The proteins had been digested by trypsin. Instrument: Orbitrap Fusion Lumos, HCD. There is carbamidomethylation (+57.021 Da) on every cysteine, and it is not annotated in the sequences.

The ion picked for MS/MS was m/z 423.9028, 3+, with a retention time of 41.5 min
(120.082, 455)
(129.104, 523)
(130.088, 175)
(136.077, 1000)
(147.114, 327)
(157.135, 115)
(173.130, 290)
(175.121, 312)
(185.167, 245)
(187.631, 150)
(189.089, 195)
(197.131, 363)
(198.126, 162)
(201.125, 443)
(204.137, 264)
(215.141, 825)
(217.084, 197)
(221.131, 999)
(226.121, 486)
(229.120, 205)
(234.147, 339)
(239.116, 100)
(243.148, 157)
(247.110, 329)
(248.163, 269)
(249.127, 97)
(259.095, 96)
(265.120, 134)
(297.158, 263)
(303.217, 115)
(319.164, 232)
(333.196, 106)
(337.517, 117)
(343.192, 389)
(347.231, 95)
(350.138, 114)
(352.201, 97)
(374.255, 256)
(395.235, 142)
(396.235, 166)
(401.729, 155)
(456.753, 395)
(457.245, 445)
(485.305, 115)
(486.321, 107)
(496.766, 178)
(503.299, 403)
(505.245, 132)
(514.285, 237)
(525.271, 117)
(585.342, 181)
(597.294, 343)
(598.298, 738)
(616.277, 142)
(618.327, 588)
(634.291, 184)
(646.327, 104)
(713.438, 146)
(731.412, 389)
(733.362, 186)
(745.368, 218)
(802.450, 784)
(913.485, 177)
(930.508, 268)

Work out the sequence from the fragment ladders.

With a charge of 3+, the precursor at m/z 423.9028 amounts to 1268.687 Da as a neutral molecule.

From the C-terminus, the y series, with water plus one proton (19.018) as its origin:
y1 175.121: +156.103 = R
y2 303.217: +128.096 = K
y3 374.255: +71.038 = A
y4 503.299: +129.044 = E
y5 618.327: +115.028 = D
y6 731.412: +113.085 = L/I
y7 802.450: +71.038 = A
y8 930.508: +128.058 = Q
Last y ion to whole peptide (MH+): 339.19 = a stretch of undetermined residues

Together the steps give [339.19]QALDEAKR, with each open stretch written as its mass. Mass does not tell L from I, so L stands for either.

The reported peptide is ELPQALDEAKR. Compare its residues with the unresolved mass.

339.19: ELP, 339.179 by calculation
Total: 1268.672 Da calculated, 1268.687 Da from the precursor.

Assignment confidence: 99%
Peak annotations:
y1: 175.12
y3++: 187.63
a2: 215.14
y4-H2O++: 243.15
PQA internal: 297.16
y2: 303.22
y9+++: 343.19
y3: 374.26
y7++: 401.73
y8-H2O++: 456.75
y8-NH3++: 457.25
y4: 503.30
y9++: 514.29
PQALD internal: 525.27
y5: 618.33
y6: 731.41
y7: 802.45
y8-NH3: 913.49
y8: 930.51